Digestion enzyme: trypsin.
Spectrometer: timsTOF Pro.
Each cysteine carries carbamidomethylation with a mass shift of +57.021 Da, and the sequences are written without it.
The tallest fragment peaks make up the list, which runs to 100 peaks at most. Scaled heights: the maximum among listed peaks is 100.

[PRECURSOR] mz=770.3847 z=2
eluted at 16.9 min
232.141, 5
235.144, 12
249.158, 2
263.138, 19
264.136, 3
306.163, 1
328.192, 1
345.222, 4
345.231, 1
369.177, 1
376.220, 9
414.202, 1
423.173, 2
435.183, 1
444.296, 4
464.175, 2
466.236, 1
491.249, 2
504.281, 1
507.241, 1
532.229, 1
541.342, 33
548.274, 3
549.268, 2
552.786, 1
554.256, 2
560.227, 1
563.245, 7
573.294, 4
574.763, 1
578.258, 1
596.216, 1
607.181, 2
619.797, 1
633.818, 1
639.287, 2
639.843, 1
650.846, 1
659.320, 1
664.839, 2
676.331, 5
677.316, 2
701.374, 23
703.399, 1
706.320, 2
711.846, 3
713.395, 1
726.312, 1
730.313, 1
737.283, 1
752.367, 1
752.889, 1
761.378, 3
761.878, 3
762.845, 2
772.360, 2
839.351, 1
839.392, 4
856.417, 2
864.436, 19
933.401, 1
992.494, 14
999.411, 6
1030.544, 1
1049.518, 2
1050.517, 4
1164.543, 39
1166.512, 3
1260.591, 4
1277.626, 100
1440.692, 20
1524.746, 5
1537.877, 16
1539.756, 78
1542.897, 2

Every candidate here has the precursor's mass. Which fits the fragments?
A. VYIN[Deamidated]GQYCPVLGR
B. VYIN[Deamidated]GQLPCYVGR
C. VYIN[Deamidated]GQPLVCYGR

A, namely VYIN[Deamidated]GQYCPVLGR. Matched b and y ions: 18 for A, 12 for B and 12 for C.

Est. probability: 0.99
Explained peaks:
  232.14 y(2) +GR
  345.22 y(3) +L
  444.30 y(4) +V
  541.34 y(5) +P
  701.37 y(6) +C
  864.44 y(7) +Y
  992.49 y(8) +Q
  1049.52 y(9) +G
  1164.54 y(10) +N[Deamidated]
  1277.63 y(11) +I
  1440.69 y(12) +Y
  263.14 b(2) +VY
  376.22 b(3) +I
  491.25 b(4) +N[Deamidated]
  548.27 b(5) +G
  676.33 b(6) +Q
  839.39 b(7) +Y
  999.41 b(8) +C
  1260.59 y(11)-NH3
  235.14 a(2)
  761.38 precursor-H2O++
  1539.76 precursor
  464.18 internal N[Deamidated]GQY
  761.88 precursor-H2O++ iso1